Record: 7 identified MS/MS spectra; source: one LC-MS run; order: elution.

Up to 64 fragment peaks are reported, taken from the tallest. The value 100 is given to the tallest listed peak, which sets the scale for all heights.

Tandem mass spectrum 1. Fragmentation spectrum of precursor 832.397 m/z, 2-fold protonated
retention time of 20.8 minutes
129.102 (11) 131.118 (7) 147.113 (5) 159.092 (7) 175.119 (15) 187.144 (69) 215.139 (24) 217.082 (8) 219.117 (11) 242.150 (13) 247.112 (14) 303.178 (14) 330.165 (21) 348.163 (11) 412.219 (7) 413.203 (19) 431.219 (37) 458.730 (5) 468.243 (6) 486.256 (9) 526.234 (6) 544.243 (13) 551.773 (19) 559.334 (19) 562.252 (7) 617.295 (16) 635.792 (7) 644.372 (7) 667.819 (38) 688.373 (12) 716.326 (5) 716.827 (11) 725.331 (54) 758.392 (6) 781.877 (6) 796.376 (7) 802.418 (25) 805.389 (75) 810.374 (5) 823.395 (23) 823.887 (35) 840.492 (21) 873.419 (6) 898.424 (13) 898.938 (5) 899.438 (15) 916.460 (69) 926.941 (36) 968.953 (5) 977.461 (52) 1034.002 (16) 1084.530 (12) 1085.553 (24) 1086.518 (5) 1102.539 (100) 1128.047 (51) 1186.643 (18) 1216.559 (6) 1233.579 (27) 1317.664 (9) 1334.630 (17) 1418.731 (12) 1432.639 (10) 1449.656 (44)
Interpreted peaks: 175.119 [y1 +R], 303.178 [y2 +Q], 559.334 [y4 +KQ], 688.373 [y5 +E], 802.418 [y6 +N], 916.460 [y7 +N], 458.730 [y7^2], 1102.539 [y8 +W], 551.773 [y8^2], 617.295 [y9^2 +M], 1334.630 [y10 +T], 667.819 [y10^2], 1449.656 [y11 +D], 725.331 [y11^2], 781.877 [y12^2 +I], 215.139 [b2 +TI], 330.165 [b3 +D], 431.219 [b4 +T], 562.252 [b5 +M], 899.438 [y7-NH3], 1084.530 [y8-H2O], 1216.559 [y9-NH3], 1432.639 [y11-NH3], 716.326 [y11-H2O^2], 716.827 [y11-NH3^2], 413.203 [b4-H2O], 544.243 [b5-H2O], 187.144 [a2], 823.395 [precursor-H2O^2], 823.887 [precursor-NH3^2], 217.082 [internal-DT], 159.092 [Imm-W]
Candidate: TIDTMWNNEKQQR
Reliability: 99%
Competing matches: none close
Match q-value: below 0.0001
Measured neutral mass: 1662.779 Da
Probably mixed in: M(ox)VTMTGSTPVGQQIAK/2 at m/z 832.92, with 147.113 [y1], 247.112 [b2], 644.372 [y6], 840.492 [y8], 1186.643 [y12], 1418.731 [y14]

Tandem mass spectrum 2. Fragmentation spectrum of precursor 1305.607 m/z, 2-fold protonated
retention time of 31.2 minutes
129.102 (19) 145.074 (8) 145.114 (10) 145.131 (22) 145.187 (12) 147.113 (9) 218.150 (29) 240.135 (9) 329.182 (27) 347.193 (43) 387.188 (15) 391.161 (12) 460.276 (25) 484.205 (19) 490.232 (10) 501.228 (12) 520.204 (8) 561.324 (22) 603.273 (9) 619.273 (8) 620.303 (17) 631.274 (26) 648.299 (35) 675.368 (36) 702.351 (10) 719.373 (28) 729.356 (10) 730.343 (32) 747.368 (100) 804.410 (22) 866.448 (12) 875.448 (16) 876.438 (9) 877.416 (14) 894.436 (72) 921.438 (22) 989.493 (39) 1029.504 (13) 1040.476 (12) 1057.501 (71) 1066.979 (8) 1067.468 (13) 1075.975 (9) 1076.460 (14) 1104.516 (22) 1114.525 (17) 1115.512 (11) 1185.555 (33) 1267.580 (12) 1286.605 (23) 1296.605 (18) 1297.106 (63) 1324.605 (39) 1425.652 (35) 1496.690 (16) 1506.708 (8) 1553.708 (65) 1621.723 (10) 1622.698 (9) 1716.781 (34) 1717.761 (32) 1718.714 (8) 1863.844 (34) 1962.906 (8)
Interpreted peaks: 147.113 [y1 +K], 218.150 [y2 +A], 347.193 [y3 +E], 460.276 [y4 +I], 561.324 [y5 +T], 675.368 [y6 +N], 804.410 [y7 +E], 875.448 [y8 +A], 989.493 [y9 +N], 1104.516 [y10 +D], 1267.580 [y11 +Y], 1324.605 [y12 +G], 1425.652 [y13 +T], 1496.690 [y14 +A], 1553.708 [y15 +G], 1716.781 [y16 +Y], 1863.844 [y17 +F], 1962.906 [y18 +V], 387.188 [b3 +KEE], 501.228 [b4 +N], 648.299 [b5 +F], 747.368 [b6 +V], 894.436 [b7 +F], 1057.501 [b8 +Y], 1114.525 [b9 +G], 1185.555 [b10 +A], 1286.605 [b11 +T], 1621.723 [b14 +GYD], 1075.975 [b19^2], 129.102 [y1-H2O], 329.182 [y3-H2O], 240.135 [b2-H2O], 484.205 [b4-NH3], 631.274 [b5-NH3], 729.356 [b6-H2O], 730.343 [b6-NH3], 877.416 [b7-NH3], 1040.476 [b8-NH3], 1717.761 [b15-H2O], 620.303 [a5], 719.373 [a6], 1029.504 [a8], 1296.605 [precursor-H2O^2], 391.161 [internal-ENF], 490.232 [internal-ENFV], 520.204 [internal-EENF]
Candidate: KEENFVFYGATGYDNAENTIEAK
Reliability: 99%
Competing matches: none close
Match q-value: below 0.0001
Measured neutral mass: 2609.199 Da

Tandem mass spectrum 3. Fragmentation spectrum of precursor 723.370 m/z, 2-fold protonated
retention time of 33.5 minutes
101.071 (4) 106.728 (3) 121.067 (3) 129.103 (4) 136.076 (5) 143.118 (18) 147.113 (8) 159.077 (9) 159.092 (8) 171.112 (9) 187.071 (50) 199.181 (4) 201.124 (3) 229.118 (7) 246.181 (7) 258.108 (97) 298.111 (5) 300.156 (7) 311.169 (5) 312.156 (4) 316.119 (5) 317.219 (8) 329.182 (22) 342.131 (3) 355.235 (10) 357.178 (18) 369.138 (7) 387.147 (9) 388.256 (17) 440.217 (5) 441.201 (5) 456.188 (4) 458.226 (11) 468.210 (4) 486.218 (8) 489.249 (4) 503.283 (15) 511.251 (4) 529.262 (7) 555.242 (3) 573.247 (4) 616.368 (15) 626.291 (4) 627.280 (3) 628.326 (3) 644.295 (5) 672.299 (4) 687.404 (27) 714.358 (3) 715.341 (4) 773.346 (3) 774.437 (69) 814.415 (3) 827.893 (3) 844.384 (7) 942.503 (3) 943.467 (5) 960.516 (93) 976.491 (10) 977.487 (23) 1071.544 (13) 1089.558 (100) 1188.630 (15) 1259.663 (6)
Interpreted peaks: 147.113 [y1 +K], 246.181 [y2 +V], 317.219 [y3 +A], 388.256 [y4 +A], 503.283 [y5 +D], 616.368 [y6 +L], 687.404 [y7 +A], 774.437 [y8 +S], 960.516 [y9 +W], 1089.558 [y10 +E], 1188.630 [y11 +V], 1259.663 [y12 +A], 187.071 [b2 +GE], 258.108 [b3 +A], 357.178 [b4 +V], 486.218 [b5 +E], 672.299 [b6 +W], 129.103 [y1-H2O], 942.503 [y9-H2O], 1071.544 [y10-H2O], 468.210 [b5-H2O], 159.077 [a2], 329.182 [a4], 458.226 [a5], 714.358 [precursor-H2O^2], 143.118 [internal-AV-CO], 171.112 [internal-AV], 201.124 [internal-VE-CO], 229.118 [internal-VE], 300.156 [internal-EAV], 159.092 [Imm-W]
Candidate: GEAVEWSALDAAVK
Reliability: 99%
Competing matches: none close
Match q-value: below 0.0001
Measured neutral mass: 1444.725 Da

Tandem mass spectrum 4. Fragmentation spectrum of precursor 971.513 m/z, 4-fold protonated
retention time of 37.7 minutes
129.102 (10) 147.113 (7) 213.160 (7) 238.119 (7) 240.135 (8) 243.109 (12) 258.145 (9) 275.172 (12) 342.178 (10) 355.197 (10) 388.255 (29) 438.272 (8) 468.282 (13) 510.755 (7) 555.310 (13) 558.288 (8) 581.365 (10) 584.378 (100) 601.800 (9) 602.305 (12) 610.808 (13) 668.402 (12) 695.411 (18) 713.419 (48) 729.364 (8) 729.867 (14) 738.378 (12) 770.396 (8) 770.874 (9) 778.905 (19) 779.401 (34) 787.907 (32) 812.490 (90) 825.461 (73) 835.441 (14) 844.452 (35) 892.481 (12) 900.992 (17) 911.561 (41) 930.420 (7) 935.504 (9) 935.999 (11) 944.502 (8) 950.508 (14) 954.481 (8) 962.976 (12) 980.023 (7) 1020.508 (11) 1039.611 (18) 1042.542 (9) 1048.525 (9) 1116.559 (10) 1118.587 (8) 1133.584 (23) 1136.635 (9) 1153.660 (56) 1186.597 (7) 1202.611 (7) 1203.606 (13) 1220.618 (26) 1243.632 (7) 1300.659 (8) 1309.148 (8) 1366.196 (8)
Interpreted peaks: 147.113 [y1 +K], 275.172 [y2 +Q], 388.255 [y3 +L], 584.378 [y5 +PV], 713.419 [y6 +E], 812.490 [y7 +V], 911.561 [y8 +V], 1039.611 [y9 +Q], 1153.660 [y10 +N], 1020.508 [b8], 510.755 [b8^2], 1133.584 [b9 +I], 1220.618 [b10 +S], 610.808 [b10^2], 738.378 [b13^2 +PGT], 787.907 [b14^2 +V], 844.452 [b15^2 +I], 900.992 [b16^2 +I], 944.502 [b17^2 +S], 980.023 [b18^2 +A], 1309.148 [b24^2], 129.102 [y1-H2O], 258.145 [y2-NH3], 695.411 [y6-H2O], 1136.635 [y10-NH3], 954.481 [y17-NH3^2], 240.135 [b2-NH3], 1116.559 [b9-NH3], 558.288 [b9-H2O^2], 1202.611 [b10-H2O], 601.800 [b10-H2O^2], 602.305 [b10-NH3^2], 729.364 [b13-H2O^2], 729.867 [b13-NH3^2], 778.905 [b14-H2O^2], 779.401 [b14-NH3^2], 835.441 [b15-H2O^2], 892.481 [b16-NH3^2], 935.504 [b17-H2O^2], 935.999 [b17-NH3^2], 1042.542 [b20-NH3^2], 1186.597 [b22-NH3^2], 213.160 [internal-VI], 243.109 [internal-NQ], 342.178 [internal-NNI], 355.197 [internal-ISPG], 438.272 [internal-PVLQ], 468.282 [internal-PGTVI], 581.365 [internal-PGTVII]
Candidate: QKYKDEEVISPGTVIISAAANC[+71.0371]NNINQVVEPVLQK
Reliability: 90%
Competing matches: none close
Measured neutral mass: 3882.023 Da

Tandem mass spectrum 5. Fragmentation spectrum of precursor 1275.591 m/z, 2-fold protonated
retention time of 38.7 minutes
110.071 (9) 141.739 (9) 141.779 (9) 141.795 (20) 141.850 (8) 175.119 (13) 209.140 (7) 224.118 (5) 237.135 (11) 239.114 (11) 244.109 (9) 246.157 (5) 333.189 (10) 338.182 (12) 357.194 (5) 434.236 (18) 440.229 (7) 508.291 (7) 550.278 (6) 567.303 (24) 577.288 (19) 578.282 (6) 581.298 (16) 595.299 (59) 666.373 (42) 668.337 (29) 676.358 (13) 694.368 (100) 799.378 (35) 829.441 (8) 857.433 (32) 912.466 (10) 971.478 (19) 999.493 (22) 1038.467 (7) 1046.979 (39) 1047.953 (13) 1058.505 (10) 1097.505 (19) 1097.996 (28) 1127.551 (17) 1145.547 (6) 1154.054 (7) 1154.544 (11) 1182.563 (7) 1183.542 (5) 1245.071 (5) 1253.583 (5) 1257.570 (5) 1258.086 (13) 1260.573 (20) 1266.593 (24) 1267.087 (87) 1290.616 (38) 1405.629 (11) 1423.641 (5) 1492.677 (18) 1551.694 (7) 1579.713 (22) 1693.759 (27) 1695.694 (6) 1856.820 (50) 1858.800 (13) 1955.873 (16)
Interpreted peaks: 175.119 [y1 +R], 246.157 [y2 +A], 333.189 [y3 +S], 434.236 [y4 +T], 581.298 [y5 +F], 668.337 [y6 +S], 799.378 [y7 +M], 912.466 [y8 +I], 999.493 [y9 +S], 1127.551 [y10 +Q], 1290.616 [y11 +Y], 1405.629 [y12 +D], 1492.677 [y13 +S], 1579.713 [y14 +S], 1693.759 [y15 +N], 1856.820 [y16 +Y], 1955.873 [y17 +V], 1046.979 [y18^2 +H], 1097.505 [y19^2 +T], 1154.054 [y20^2 +L], 1182.563 [y21^2 +G], 244.109 [b2 +WG], 357.194 [b3 +L], 595.299 [b5 +TH], 694.368 [b6 +V], 857.433 [b7 +Y], 971.478 [b8 +N], 1058.505 [b9 +S], 1145.547 [b10 +S], 1260.573 [b11 +D], 1423.641 [b12 +Y], 1551.694 [b13 +Q], 1038.467 [y18-NH3^2], 440.229 [b4-H2O], 577.288 [b5-H2O], 676.358 [b6-H2O], 567.303 [a5], 666.373 [a6], 829.441 [a7], 1266.593 [precursor-H2O^2], 1267.087 [precursor-NH3^2], 209.140 [internal-HV-CO], 237.135 [internal-HV], 239.114 [internal-TH], 338.182 [internal-THV], 110.071 [Imm-H]
Candidate: WGLTHVYNSSDYQSIMSFTSAR
Reliability: 99%
Competing matches: none close
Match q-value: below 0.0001
Measured neutral mass: 2549.167 Da

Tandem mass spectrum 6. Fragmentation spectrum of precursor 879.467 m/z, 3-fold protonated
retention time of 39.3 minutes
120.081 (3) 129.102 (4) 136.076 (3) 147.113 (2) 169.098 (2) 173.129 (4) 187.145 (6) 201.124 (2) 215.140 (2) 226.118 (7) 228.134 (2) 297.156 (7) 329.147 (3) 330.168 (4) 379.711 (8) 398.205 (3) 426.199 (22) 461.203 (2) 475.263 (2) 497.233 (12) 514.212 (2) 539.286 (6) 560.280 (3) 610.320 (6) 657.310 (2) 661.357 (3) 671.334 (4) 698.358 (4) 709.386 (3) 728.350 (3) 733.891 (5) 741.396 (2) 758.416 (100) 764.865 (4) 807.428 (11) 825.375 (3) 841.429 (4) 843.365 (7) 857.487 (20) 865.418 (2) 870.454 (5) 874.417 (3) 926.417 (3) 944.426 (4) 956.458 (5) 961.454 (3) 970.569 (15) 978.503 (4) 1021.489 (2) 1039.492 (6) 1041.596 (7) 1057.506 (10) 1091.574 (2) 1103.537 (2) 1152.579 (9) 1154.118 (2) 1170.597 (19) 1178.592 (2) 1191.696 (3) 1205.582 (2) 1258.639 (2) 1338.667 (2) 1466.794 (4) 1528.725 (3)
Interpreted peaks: 475.263 [y4], 661.357 [y6 +SV], 758.416 [y7 +P], 379.711 [y7^2], 857.487 [y8 +V], 970.569 [y9 +L], 1041.596 [y10 +A], 1466.794 [y15], 733.891 [y15^2], 1154.118 [y23^2], 215.140 [b2 +TI], 330.168 [b3 +D], 657.310 [b6 +PET], 843.365 [b8 +GE], 944.426 [b9 +T], 1057.506 [b10 +I], 1170.597 [b11 +L], 1338.667 [b13 +PA], 741.396 [y7-NH3], 825.375 [b8-H2O], 926.417 [b9-H2O], 1039.492 [b10-H2O], 1152.579 [b11-H2O], 187.145 [a2], 169.098 [internal-PA], 226.118 [internal-PAG], 297.156 [internal-PAGA], 329.147 [internal-AGAE], 398.205 [internal-PSVN], 426.199 [internal-PAGAE], 497.233 [internal-PAGAEA], 514.212 [internal-PETGE]
Candidate: TIDPETGETILPAGAEALVPSVNVSR
Reliability: 99%
Competing matches: none close
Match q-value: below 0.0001
Measured neutral mass: 2635.379 Da

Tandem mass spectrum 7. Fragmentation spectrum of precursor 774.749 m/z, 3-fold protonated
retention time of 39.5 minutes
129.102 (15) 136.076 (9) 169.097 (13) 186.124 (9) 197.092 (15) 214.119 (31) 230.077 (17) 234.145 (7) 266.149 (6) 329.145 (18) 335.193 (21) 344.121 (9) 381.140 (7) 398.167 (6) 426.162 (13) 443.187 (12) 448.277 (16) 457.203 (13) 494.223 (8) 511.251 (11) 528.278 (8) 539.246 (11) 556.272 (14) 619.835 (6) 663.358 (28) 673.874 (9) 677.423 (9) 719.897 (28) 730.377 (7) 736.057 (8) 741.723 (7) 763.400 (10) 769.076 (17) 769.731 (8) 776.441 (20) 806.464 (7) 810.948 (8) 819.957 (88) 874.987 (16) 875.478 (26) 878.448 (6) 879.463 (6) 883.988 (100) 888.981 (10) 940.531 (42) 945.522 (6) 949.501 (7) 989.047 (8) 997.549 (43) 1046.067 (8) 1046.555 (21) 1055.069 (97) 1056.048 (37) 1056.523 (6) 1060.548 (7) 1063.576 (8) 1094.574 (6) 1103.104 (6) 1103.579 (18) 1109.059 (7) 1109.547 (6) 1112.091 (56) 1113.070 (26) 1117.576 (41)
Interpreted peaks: 234.145 [y2 +SK], 335.193 [y3 +T], 448.277 [y4 +L], 677.423 [y6 +TK], 806.464 [y7 +E], 619.835 [y10^2 +RFE], 663.358 [y11^2 +S], 719.897 [y12^2 +I], 776.441 [y13^2 +L], 819.957 [y14^2 +S], 883.988 [y15^2 +Q], 940.531 [y16^2 +L], 1055.069 [y18^2 +DN], 1112.091 [y19^2 +N], 741.723 [y19^3], 214.119 [b2 +VN], 329.145 [b3 +D], 443.187 [b4 +N], 556.272 [b5 +L], 129.102 [y1-H2O], 810.948 [y14-H2O^2], 874.987 [y15-H2O^2], 875.478 [y15-NH3^2], 989.047 [y17-NH3^2], 1046.067 [y18-H2O^2], 1046.555 [y18-NH3^2], 1103.579 [y19-NH3^2], 197.092 [b2-NH3], 426.162 [b4-NH3], 539.246 [b5-NH3], 186.124 [a2], 528.278 [a5], 769.076 [precursor-NH3^3], 230.077 [internal-ND], 344.121 [internal-NDN], 457.203 [internal-NDNL]
Candidate: VNDNLQSLISRFEETKLTSK
Reliability: 99%
Competing matches: none close
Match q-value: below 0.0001
Measured neutral mass: 2321.225 Da

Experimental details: Species in the dataset: Cellulophaga lytica and Pseudosulfitobacter pseudonitzschiae. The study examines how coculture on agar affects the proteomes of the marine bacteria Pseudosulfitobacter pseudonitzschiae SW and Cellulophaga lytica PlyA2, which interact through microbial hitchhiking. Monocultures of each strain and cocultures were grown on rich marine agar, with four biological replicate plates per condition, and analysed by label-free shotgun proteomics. Sample conditions: material: cells from agar colonies; medium: RMAR agar (1.2% agar). The proteins were cleaved with trypsin. MS2 spectra: HCD, acquired on Orbitrap Exploris 480.